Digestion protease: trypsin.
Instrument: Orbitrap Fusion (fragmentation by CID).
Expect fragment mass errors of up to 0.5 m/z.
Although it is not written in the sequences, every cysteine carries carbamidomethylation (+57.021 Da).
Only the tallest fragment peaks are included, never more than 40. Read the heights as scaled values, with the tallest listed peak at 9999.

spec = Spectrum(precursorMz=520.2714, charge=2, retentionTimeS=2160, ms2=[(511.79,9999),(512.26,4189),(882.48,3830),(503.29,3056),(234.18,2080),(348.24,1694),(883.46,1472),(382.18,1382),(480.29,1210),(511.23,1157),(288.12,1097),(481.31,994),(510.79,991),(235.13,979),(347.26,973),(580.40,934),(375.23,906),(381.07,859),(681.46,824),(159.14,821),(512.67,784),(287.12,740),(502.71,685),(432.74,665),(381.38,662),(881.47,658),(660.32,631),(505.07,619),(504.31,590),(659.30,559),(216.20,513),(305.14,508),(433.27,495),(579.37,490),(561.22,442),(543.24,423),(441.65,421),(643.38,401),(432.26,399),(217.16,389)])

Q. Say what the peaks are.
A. [(234.18, "y2 +SK"), (381.38, "y3 +F"), (480.29, "y4 +V"), (579.37, "y5 +V"), (881.47, "y8 +SNT"), (159.14, "b2 +SA"), (659.30, "b7"), (216.20, "y2-H2O"), (432.26, "y8-H2O^2"), (543.24, "b6-NH3"), (433.27, "a5"), (511.23, "p-H2O^2"), (512.26, "p-NH3^2")]

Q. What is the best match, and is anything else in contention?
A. SASNTVVFSK (0.99)

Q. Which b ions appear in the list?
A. b2 and b7.

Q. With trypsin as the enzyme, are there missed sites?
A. No.

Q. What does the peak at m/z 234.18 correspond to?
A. Identity of m/z 234.18: y2 - the last 2 residues (SK), charge 1+.